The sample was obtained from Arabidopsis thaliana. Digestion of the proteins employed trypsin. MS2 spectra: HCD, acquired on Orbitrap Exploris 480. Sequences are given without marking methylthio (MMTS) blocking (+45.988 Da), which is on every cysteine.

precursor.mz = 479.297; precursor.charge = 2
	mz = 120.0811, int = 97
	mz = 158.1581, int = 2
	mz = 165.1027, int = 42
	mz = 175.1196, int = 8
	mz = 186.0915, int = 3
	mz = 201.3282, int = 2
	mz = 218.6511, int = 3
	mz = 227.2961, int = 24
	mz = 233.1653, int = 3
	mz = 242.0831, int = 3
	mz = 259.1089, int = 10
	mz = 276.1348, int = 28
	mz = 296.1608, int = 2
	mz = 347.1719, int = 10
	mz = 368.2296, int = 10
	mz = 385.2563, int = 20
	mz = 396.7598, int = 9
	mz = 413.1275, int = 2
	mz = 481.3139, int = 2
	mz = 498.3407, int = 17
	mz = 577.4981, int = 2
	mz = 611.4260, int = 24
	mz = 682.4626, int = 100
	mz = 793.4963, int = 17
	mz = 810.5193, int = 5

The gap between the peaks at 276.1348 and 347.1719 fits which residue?
gap=71.0371; residue=alanine (A); residue mass=71.0371

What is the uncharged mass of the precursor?
Take the m/z, subtract 1.00728, multiply what remains by 2, and you get 956.579 Da.

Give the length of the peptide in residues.
8 residues.

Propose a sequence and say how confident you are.
FQAILPLR
Confidence in the match: 99%

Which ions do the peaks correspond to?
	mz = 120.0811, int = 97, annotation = imm. F
	mz = 158.1581, int = 2, annotation = ?
	mz = 165.1027, int = 42, annotation = ?
	mz = 175.1196, int = 8, annotation = y1
	mz = 186.0915, int = 3, annotation = ?
	mz = 201.3282, int = 2, annotation = ?
	mz = 218.6511, int = 3, annotation = ?
	mz = 227.2961, int = 24, annotation = ?
	mz = 233.1653, int = 3, annotation = ?
	mz = 242.0831, int = 3, annotation = ?
	mz = 259.1089, int = 10, annotation = b2-NH3
	mz = 276.1348, int = 28, annotation = b2
	mz = 296.1608, int = 2, annotation = ?
	mz = 347.1719, int = 10, annotation = b3
	mz = 368.2296, int = 10, annotation = y3-NH3
	mz = 385.2563, int = 20, annotation = y3
	mz = 396.7598, int = 9, annotation = ?
	mz = 413.1275, int = 2, annotation = ?
	mz = 481.3139, int = 2, annotation = y4-NH3
	mz = 498.3407, int = 17, annotation = y4
	mz = 577.4981, int = 2, annotation = ?
	mz = 611.4260, int = 24, annotation = y5
	mz = 682.4626, int = 100, annotation = y6
	mz = 793.4963, int = 17, annotation = y7-NH3
	mz = 810.5193, int = 5, annotation = y7

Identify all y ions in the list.
y1, y3, y4, y5, y6 and y7.

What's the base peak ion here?
The m/z 682.4626 peak is y6, meaning the last 6 residues (AILPLR), charge 1+.

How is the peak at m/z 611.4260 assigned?
That's y5 at m/z 611.4260, in other words the last 5 residues (ILPLR), charge 1+.

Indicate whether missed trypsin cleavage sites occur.
Missed sites: 0.